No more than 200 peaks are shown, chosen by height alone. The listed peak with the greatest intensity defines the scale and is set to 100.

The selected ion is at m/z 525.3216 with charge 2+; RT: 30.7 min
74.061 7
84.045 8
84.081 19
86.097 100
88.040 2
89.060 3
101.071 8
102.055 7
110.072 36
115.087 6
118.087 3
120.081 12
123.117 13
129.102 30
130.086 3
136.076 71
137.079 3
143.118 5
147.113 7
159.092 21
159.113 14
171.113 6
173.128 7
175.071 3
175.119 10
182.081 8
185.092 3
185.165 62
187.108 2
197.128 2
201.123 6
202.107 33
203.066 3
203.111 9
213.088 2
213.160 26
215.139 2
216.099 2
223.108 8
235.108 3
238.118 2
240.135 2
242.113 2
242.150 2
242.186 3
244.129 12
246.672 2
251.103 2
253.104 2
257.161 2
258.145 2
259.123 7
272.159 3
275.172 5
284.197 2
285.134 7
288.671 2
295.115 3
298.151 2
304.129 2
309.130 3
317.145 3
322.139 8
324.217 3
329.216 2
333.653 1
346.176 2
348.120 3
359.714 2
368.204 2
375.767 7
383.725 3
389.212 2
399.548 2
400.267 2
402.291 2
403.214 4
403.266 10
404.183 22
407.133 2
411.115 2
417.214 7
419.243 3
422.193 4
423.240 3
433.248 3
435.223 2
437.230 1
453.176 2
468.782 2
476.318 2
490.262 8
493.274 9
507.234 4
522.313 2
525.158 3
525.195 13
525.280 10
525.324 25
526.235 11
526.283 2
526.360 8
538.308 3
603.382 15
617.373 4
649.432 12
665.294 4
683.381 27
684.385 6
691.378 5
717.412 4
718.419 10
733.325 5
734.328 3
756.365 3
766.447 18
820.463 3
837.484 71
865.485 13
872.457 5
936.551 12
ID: IVAYSLKQK
How sure: 0.99
Elemental formula: C49H84N12O13; Monoisotopic mass: 1048.6281 Da; Precursor error: +0.5 ppm; Cleavages seen: 7 of 8; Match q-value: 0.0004; Order not fixed by the main ion series: S5-L6
Assignments: 84.045 is Imm-Q-NH3, 84.081 is Imm-K-NH3, 86.097 is Imm-L/I, 101.071 is Imm-Q, 129.102 is y_1-H2O, 130.086 is y_1-NH3, 136.076 is Imm-Y, 137.079 is Imm-Y iso1, 143.118 is internal-VA-CO, 147.113 is y_1, 171.113 is internal-VA, 173.128 is internal-SL-CO, 185.165 is a_2, 201.123 is internal-SL, 213.160 is b_2, 223.108 is internal-YS-CO, 235.108 is internal-AY, 242.186 is internal-LK, 251.103 is internal-YS, 257.161 is y_2-H2O, 258.145 is y_2-NH3, 275.172 is y_2, 284.197 is b_3, 304.129 is internal-AYS-H2O, 322.139 is internal-AYS, 329.216 is internal-SLK, 383.725 is y_6^2, 403.266 is y_3, 419.243 is y_7^2, 435.223 is internal-AYSL, 468.782 is y_8^2, 525.324 is prec^2, 603.382 is y_5, 766.447 is y_6, 820.463 is y_7-NH3, 837.484 is y_7, 936.551 is y_8

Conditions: The biological material was derived from Homo sapiens. Survey of the MHC class I immunopeptidome of primary high-grade serous ovarian cancer tumors to find tumor-specific antigens, including those from non-exonic and aberrantly expressed sequences. Each tumor was analysed separately, with some tumors injected twice; there are no treatment or control groups. Sample details: material: ovarian tumor tissue; clinical group: high-grade serous ovarian carcinoma; extract: MHC class I immunoprecipitated peptides (W6/32). Sample preparation did not include digestion with a protease. Instrument: Q Exactive HF.